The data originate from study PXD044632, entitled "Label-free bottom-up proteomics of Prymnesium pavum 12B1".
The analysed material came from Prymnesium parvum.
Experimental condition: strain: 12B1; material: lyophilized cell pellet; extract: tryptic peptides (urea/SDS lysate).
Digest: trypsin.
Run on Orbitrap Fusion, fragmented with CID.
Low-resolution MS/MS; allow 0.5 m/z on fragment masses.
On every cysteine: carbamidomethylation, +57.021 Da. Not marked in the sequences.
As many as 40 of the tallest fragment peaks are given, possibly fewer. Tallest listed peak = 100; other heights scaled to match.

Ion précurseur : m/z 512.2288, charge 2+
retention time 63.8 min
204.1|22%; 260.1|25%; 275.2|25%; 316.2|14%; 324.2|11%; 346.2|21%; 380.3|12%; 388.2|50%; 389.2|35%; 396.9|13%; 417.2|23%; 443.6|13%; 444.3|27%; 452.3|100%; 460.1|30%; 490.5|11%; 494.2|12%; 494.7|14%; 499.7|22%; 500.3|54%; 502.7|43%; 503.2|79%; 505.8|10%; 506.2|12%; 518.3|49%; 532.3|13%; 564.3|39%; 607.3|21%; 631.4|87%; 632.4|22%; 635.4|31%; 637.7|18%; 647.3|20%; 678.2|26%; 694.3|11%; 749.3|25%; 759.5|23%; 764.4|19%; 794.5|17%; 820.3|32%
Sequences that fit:
1) [Formyl]-CAEAFAAAGK [very likely]
Mods: formylation on the N-terminus
Molecular formula: C43H66N12O15S
Mass error: -5.9 ppm
Intensity explained: 37%
Bonds covered: 7 of 9
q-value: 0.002
Observed mass: 1022.443 Da
Stretches of unproven order: C1-A2, G9-K10
Peaks accounted for: 503.2 prec-18^2+ | 564.3 y_6 | 820.3 b_8 | 635.4 y_7 | 460.1 b_4 | 678.2 b_6 | 260.1 b_2 | 275.2 y_3 | 749.3 b_7 | 417.2 y_5 | 204.1 y_2 | 607.3 b_5 | 346.2 y_4 | 764.4 y_8